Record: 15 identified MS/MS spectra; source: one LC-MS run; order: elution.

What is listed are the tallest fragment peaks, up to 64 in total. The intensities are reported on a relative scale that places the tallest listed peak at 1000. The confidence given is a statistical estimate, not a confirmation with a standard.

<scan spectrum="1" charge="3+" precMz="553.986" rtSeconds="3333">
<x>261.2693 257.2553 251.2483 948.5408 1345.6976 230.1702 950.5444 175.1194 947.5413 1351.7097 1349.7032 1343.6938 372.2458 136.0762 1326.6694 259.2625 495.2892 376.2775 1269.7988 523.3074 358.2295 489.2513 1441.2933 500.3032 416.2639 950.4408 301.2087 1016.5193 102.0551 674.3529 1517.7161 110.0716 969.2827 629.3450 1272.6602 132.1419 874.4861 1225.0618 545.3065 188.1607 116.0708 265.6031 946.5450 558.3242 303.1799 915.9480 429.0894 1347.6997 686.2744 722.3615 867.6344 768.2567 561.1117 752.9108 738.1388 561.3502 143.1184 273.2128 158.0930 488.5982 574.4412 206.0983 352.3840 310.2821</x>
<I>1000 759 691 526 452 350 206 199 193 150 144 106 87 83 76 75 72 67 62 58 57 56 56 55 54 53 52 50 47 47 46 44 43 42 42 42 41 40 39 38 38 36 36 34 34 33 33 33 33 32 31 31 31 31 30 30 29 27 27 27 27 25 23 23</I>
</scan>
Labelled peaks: {"immonium E": 102.0551, "y1-NH3": 158.0930, "y1": 175.1194, "cleaved tag": 230.1702, "a1": 273.2128, "b1": 301.2087, "y2": 303.1799, "b2": 372.2458, "y3": 416.2639, "b3": 500.3032, "y4": 545.3065, "b6^2+": 558.3242, "b4": 629.3450, "y5": 674.3529}
Ranking:
1. [TMT6plex]-AAQEK[TMT6plex]EELQR	highly likely, 90%
Molecular formula: C65[13C]8H124N18[15N]2O23; Protein's organism: Mytilus galloprovincialis

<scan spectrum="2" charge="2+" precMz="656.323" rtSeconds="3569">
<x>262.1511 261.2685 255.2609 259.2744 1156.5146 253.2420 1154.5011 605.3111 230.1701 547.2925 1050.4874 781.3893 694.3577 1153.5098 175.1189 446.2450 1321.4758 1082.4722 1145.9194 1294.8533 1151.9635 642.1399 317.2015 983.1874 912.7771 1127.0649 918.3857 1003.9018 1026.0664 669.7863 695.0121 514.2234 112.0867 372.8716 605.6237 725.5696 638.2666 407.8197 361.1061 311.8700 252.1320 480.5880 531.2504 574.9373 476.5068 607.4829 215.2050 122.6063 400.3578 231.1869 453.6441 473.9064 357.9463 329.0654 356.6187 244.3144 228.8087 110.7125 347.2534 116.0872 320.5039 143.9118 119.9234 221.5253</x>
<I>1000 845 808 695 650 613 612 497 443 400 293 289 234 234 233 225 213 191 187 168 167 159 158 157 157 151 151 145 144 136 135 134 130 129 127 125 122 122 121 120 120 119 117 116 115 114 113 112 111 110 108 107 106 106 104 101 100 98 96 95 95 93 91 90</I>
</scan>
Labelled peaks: {"immonium R-NH3": 112.0867, "y1": 175.1189, "cleaved tag": 230.1701, "y2": 262.1511, "b1": 317.2015, "b2": 446.2450, "y5-NH3": 514.2234, "y5": 531.2504, "b3": 547.2925, "b4": 694.3577, "b5": 781.3893, "b8": 1050.4874}
Ranking:
1. [TMT6plex]-SETFSPGDSR	almost certain, 99%
Molecular formula: C52[13C]4H87N14[15N]O21; Protein's organism: Mytilus galloprovincialis

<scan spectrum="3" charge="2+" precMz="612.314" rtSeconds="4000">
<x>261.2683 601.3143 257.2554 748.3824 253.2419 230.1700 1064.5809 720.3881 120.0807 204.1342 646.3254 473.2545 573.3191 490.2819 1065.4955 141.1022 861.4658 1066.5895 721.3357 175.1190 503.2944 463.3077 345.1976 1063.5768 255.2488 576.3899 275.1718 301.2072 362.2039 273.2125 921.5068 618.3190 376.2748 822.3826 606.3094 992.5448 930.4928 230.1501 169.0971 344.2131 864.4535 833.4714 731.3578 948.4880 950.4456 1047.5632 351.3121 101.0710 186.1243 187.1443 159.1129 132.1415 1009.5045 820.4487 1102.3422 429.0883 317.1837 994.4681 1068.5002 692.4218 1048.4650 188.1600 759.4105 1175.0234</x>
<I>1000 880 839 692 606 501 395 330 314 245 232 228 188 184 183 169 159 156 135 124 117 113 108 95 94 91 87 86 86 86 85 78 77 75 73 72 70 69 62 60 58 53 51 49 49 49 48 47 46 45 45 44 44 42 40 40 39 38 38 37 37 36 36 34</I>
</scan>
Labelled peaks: {"immonium Q": 101.0710, "immonium F": 120.0807, "y1": 175.1190, "cleaved tag": 230.1700, "b1": 344.2131, "y4": 503.2944, "b3": 606.3094, "y5": 618.3190, "b4": 721.3357, "b5": 822.3826, "b6": 950.4456}
Ranking:
1. [TMT6plex]-NFDDTQVR	highly likely, 90%
Molecular formula: C49[13C]4H83N14[15N]O18

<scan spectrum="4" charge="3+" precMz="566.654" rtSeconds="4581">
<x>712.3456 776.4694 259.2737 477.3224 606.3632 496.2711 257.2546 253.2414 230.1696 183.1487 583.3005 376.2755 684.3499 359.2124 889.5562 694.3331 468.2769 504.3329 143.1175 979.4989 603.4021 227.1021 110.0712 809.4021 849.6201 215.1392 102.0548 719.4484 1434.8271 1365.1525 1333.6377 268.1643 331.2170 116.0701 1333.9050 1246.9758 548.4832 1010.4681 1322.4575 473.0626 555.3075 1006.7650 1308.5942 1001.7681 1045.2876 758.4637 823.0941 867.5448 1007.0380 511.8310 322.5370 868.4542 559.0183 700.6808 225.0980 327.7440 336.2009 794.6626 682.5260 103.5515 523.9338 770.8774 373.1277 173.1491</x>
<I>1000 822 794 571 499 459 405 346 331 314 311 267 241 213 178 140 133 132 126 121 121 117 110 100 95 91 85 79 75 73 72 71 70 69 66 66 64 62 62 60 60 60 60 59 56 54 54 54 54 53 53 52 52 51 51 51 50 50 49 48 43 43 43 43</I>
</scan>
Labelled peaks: {"immonium E": 102.0548, "immonium H": 110.0712, "int(HS)": 225.0980, "int(EP)": 227.1021, "cleaved tag": 230.1696, "int(PIG)": 268.1643, "a1": 331.2170, "b1": 359.2124, "y1": 376.2755, "a2": 468.2769, "y2": 477.3224, "b2": 496.2711, "a3": 555.3075, "b3": 583.3005, "y3": 606.3632, "a4": 684.3499, "b4-H2O": 694.3331, "b4": 712.3456, "y4": 719.4484, "y5-H2O": 758.4637, "y5": 776.4694, "b5": 809.4021, "y6": 889.5562, "b7": 979.4989}
Ranking:
1. [TMT6plex]-EHSEPIGLETK[TMT6plex]	almost certain, 99%
Molecular formula: C69[13C]8H126N16[15N]2O24; Protein's organism: Mytilus galloprovincialis

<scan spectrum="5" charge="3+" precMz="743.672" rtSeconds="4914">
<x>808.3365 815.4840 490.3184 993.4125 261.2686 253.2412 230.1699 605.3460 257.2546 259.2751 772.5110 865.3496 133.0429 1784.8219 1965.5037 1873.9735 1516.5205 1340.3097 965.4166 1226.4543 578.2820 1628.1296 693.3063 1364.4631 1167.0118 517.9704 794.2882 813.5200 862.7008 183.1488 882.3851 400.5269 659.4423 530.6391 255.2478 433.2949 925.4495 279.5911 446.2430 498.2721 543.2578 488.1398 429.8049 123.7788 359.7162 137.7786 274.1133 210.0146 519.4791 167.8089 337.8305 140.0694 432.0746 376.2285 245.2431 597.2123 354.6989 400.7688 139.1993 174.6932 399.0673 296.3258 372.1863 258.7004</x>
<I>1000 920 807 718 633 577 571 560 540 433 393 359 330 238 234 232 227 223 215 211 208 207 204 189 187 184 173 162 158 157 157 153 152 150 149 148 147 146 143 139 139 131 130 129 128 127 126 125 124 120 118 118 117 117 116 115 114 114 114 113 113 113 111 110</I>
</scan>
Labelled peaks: {"immonium C(cam)": 133.0429, "cleaved tag": 230.1699, "y5^2+": 359.7162, "y2": 433.2949, "b2": 446.2430, "y3": 490.3184, "a3": 578.2820, "y4": 605.3460, "b4": 693.3063, "b5": 808.3365, "y6": 815.4840, "b6": 865.3496, "a7": 965.4166, "b7": 993.4125}
Ranking:
1. [TMT6plex]-SEC[Carbamidomethyl]SDGQTC[Carbamidomethyl]C[Carbamidomethyl]PLDGGK[TMT6plex]	almost certain, 99%
Molecular formula: C82[13C]8H147N23[15N]2O34S3

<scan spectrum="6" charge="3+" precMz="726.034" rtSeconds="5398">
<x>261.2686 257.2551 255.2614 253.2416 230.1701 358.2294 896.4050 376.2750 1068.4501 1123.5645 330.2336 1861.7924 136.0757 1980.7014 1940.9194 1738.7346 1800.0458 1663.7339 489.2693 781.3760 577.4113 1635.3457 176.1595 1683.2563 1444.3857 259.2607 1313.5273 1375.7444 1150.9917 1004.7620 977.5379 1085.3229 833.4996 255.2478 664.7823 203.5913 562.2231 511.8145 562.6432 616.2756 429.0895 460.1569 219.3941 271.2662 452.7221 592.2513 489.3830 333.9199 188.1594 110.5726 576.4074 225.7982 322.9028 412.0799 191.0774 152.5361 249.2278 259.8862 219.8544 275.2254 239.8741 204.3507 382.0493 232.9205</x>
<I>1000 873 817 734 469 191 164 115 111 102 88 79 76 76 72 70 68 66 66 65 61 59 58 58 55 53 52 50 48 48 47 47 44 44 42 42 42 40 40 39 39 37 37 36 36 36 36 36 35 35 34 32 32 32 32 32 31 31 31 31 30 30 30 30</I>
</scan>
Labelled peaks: {"immonium Y": 136.0757, "cleaved tag": 230.1701, "a1": 330.2336, "b1": 358.2294, "y1": 376.2750, "b2": 489.2693, "b4": 781.3760, "b5": 896.4050, "b7": 1068.4501}
Ranking:
1. [TMT6plex]-QMYEDGDDEMK[TMT6plex]K[TMT6plex]	highly likely, 90%
Molecular formula: C84[13C]12H153N18[15N]3O31S2

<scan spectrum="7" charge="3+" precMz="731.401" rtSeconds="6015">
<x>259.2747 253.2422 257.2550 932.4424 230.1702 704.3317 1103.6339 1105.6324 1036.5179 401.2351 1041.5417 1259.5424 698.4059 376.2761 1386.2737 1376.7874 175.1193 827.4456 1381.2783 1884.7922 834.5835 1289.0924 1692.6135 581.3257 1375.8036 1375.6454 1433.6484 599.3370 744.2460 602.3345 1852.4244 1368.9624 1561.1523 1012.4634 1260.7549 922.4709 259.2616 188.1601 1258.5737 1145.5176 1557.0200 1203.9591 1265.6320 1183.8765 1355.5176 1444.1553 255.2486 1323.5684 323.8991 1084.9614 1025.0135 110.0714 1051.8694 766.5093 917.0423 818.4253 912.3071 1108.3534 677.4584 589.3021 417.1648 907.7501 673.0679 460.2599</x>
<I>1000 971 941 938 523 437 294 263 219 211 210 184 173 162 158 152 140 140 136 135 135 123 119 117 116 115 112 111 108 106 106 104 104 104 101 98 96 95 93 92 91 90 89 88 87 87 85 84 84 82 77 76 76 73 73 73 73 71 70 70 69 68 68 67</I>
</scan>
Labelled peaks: {"cleaved tag": 230.1702, "y1": 376.2761, "b2": 460.2599, "b3": 589.3021, "b4": 704.3317, "y3": 834.5835, "b6": 932.4424, "b9": 1259.5424, "y7": 1260.7549}
Ranking:
1. [TMT6plex]-TEEDIDPDDVTK[TMT6plex]K[TMT6plex]	almost certain, 99%
Molecular formula: C86[13C]12H161N18[15N]3O34; Protein's organism: Mytilus galloprovincialis

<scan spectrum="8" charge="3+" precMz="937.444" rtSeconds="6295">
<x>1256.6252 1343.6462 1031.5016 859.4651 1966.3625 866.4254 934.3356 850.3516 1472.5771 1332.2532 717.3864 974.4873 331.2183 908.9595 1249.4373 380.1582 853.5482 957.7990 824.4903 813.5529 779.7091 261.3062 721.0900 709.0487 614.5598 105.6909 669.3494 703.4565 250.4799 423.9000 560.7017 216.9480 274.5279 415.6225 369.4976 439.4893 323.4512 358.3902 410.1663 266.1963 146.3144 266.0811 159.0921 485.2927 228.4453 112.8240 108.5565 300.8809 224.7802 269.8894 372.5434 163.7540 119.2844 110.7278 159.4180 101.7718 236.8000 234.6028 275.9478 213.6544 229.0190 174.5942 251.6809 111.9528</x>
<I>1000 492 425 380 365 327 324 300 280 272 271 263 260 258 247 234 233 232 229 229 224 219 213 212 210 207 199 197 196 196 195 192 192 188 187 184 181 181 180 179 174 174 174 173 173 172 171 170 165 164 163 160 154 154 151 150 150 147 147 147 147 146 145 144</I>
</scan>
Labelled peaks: {"immonium W": 159.0921, "b1": 331.2183, "b3": 485.2927, "y6": 717.3864, "y8": 859.4651, "b6": 866.4254, "y9": 974.4873, "y10": 1031.5016, "y13": 1256.6252, "y14": 1343.6462}
Ranking:
1. [TMT6plex]-TPGHEDATQDWSPGAGDAATLEAQR	highly likely, 90%
Molecular formula: C115[13C]4H181N34[15N]O44; Protein's organism: Mytilus galloprovincialis

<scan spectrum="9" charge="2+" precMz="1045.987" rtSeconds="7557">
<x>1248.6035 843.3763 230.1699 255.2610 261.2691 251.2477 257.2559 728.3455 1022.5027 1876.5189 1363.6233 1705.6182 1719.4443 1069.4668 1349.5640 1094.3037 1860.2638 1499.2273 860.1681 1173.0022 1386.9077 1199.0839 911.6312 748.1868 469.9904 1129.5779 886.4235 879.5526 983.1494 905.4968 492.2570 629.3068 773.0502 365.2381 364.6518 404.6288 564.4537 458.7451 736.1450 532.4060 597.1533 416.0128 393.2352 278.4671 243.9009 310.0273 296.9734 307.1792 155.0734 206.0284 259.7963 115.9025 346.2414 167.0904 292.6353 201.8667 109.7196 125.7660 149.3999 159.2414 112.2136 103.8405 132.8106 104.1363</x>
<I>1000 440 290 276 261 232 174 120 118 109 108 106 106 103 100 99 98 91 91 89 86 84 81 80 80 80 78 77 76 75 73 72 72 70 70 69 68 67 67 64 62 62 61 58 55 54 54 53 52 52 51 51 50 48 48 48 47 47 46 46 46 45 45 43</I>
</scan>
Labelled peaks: {"cleaved tag": 230.1699, "a1": 365.2381, "b1": 393.2352, "y4": 492.2570, "y6-NH3": 629.3068, "b4": 728.3455, "b5": 843.3763, "y9": 1022.5027, "b7": 1069.4668, "y11": 1248.6035, "y12": 1363.6233}
Ranking:
1. [TMT6plex]-YGYDDPEVNYGPPGYR	highly likely, 90%
Molecular formula: C93[13C]4H132N21[15N]O30; Protein's organism: Mytilus galloprovincialis

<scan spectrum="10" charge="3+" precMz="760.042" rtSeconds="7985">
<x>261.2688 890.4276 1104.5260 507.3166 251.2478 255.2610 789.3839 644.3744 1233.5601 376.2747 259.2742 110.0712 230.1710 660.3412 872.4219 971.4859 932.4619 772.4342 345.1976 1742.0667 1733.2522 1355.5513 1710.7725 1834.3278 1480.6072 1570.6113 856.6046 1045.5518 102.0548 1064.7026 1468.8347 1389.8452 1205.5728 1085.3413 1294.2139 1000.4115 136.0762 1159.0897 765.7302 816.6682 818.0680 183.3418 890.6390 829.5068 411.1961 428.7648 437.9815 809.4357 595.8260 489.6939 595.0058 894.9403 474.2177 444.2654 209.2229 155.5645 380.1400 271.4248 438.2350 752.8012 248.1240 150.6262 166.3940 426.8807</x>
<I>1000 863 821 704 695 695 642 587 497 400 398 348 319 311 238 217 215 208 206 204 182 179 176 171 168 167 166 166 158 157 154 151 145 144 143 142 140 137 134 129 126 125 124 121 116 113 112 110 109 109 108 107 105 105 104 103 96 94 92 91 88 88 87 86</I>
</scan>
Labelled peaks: {"immonium E": 102.0548, "immonium H": 110.0712, "cleaved tag": 230.1710, "b1": 345.1976, "y1": 376.2747, "b2": 444.2654, "y2": 507.3166, "y3": 644.3744, "b4": 660.3412, "y4": 772.4342, "b5": 789.3839, "b6-H2O": 872.4219, "b6": 890.4276, "y5": 932.4619, "b7-H2O": 971.4859, "y6": 1045.5518, "b8": 1104.5260, "a9": 1205.5728, "b9": 1233.5601}
Ranking:
1. [TMT6plex]-DVSEETVDELC[Carbamidomethyl]QHMK[TMT6plex]	almost certain, 99%
Molecular formula: C89[13C]8H158N22[15N]2O34S2; Protein's organism: Mytilus galloprovincialis

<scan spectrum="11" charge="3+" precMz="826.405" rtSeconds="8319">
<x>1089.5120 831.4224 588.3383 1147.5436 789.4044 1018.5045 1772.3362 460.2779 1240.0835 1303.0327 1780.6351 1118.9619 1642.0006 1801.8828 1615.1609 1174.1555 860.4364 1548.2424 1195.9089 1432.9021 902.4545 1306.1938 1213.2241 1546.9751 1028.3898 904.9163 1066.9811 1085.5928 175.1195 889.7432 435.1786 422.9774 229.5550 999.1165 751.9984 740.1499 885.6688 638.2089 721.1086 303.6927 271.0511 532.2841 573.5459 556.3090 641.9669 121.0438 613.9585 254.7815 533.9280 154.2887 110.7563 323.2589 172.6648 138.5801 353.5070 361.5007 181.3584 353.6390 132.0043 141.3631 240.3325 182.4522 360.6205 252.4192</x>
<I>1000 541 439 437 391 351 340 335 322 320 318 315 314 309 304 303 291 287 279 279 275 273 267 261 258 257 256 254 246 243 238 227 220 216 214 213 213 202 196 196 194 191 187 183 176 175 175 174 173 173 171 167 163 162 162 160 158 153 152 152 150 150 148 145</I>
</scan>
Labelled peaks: {"y1": 175.1195, "b2": 460.2779, "b4": 588.3383, "y7": 789.4044, "b6": 831.4224, "y8": 860.4364, "y10": 1018.5045, "b8": 1089.5120, "y11": 1147.5436}
Ranking:
1. [TMT6plex]-MVGAQDEELQEASAGC[Carbamidomethyl]IGNIR	highly likely, 90%
Molecular formula: C98[13C]4H170N29[15N]O37S2; Protein's organism: Mytilus galloprovincialis

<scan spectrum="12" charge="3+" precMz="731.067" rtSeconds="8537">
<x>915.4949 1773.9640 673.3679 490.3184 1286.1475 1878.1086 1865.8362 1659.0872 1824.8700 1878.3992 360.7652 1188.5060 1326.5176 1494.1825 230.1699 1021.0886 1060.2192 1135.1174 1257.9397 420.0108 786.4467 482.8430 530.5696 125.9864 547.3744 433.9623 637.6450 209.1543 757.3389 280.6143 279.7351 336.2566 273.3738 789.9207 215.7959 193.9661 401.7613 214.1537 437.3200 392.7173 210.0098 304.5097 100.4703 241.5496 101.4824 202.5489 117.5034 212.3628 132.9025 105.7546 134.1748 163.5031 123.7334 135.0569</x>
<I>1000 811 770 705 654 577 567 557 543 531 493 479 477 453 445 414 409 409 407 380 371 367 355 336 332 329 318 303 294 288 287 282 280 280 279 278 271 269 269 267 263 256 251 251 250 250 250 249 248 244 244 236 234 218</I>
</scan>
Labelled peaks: {"cleaved tag": 230.1699, "y2": 490.3184, "b4": 673.3679, "b5": 786.4467, "b6": 915.4949}
Ranking:
1. [TMT6plex]-TVQDIEVETTDLQNK[TMT6plex]	highly likely, 90%
Molecular formula: C88[13C]8H161N21[15N]2O34

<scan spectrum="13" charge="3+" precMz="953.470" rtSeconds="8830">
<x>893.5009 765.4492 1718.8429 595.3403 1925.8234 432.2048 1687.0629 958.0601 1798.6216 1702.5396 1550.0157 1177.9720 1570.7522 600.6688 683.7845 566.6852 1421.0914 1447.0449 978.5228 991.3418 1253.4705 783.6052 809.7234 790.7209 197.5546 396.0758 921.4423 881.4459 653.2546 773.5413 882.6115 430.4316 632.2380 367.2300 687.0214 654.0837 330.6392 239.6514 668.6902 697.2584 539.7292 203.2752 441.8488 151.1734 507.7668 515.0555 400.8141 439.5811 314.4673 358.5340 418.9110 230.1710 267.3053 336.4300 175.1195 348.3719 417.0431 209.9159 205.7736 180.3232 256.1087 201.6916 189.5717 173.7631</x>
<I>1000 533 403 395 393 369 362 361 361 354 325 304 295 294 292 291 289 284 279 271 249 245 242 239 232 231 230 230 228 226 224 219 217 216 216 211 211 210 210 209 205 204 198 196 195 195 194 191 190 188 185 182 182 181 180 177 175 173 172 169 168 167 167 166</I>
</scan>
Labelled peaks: {"y1": 175.1195, "cleaved tag": 230.1710, "b1": 367.2300, "y3": 432.2048, "b3": 595.3403, "b5": 765.4492, "b6": 893.5009}
Ranking:
1. [TMT6plex]-HVEIGQPAGLDEEFGEQVYVPC[Carbamidomethyl]R	highly likely, 90%
Molecular formula: C123[13C]4H193N32[15N]O40S; Protein's organism: Mytilus galloprovincialis

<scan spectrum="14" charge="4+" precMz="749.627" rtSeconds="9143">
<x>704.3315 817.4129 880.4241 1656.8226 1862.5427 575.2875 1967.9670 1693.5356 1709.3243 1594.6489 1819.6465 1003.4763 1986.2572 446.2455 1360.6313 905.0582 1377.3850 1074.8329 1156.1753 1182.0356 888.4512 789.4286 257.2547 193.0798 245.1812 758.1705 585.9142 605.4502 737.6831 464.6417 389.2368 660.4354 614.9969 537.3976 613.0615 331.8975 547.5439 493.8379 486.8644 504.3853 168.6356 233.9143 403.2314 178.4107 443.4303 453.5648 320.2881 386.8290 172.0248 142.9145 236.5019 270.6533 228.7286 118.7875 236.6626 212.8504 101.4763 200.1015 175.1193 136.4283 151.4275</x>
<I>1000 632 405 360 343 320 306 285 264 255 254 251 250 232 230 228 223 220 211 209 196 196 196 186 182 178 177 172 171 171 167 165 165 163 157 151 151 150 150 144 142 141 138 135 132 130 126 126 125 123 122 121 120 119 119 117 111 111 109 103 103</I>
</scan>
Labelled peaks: {"y1": 175.1193, "y3": 403.2314, "b2": 446.2455, "b3": 575.2875, "b4": 704.3315, "b5": 817.4129, "y7": 880.4241, "b6": 888.4512}
Ranking:
1. [TMT6plex]-SEEEIATEAGVDLASLRDPQHDLDR	highly likely, 90%
Molecular formula: C122[13C]4H204N35[15N]O48; Protein's organism: Mytilus galloprovincialis

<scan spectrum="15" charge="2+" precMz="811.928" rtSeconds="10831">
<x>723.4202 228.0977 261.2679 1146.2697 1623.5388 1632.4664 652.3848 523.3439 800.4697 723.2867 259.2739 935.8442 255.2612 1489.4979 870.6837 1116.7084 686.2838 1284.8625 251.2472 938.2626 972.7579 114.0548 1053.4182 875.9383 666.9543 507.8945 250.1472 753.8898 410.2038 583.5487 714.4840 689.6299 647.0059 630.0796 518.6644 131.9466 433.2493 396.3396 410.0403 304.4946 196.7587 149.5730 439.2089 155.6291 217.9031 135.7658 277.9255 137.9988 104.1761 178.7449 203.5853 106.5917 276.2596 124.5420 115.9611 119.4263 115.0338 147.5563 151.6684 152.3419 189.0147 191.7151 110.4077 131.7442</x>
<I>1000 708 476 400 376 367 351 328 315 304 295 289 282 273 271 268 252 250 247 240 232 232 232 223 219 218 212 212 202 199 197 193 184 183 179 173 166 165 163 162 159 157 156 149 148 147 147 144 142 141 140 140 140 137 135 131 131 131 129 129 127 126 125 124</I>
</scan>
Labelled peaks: {"b1": 114.0548, "b2": 228.0977, "b4-H2O": 410.2038, "y2": 523.3439, "y3": 652.3848, "y4": 723.4202}
Ranking:
1. [Acetyl]-ANLSEETIAEFK[TMT6plex]	highly likely, 90%
Molecular formula: C69[13C]4H116N15[15N]O25

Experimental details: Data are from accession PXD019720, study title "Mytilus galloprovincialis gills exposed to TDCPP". The sample material stems from Mytilus galloprovincialis. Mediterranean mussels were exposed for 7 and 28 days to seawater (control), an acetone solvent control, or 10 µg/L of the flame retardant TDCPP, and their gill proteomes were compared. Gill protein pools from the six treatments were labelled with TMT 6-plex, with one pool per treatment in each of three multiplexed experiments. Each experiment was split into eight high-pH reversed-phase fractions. Recorded for this sample: run type: fraction series; material: gills; mixed conditions: control, solvent control (acetone) and TDCPP 10 µg/L at 7 and 28 days; extract: high pH reversed-phase peptide fraction; fraction: fraction 2. Protease for the digest: trypsin. Instrument used: LTQ Orbitrap Elite.